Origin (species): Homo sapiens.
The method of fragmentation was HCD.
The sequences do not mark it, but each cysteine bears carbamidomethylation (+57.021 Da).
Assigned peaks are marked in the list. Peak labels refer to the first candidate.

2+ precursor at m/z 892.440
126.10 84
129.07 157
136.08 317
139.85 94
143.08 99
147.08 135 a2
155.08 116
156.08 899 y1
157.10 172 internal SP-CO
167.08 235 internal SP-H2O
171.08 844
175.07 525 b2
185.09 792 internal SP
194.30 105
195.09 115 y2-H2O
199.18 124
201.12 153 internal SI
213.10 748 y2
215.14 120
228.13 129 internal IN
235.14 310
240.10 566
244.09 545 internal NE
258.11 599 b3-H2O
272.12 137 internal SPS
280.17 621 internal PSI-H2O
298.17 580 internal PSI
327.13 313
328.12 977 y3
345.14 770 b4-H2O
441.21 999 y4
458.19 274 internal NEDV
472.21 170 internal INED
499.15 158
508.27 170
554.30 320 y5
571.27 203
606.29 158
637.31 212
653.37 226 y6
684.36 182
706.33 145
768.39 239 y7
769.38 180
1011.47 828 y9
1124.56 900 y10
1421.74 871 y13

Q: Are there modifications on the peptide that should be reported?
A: Reportable modification: yes; deamidation on N15.

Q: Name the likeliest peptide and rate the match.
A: SSTSPSIINEDVIIN(deam)GH
Estimated confidence: 99%

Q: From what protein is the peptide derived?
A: Polyadenylate-binding protein-interacting protein 2 (PAIP2, Q9BPZ3), residues 7 to 23.

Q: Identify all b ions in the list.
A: b2.

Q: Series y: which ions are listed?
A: y1, y2, y3, y4, y5, y6, y7, y9, y10 and y13.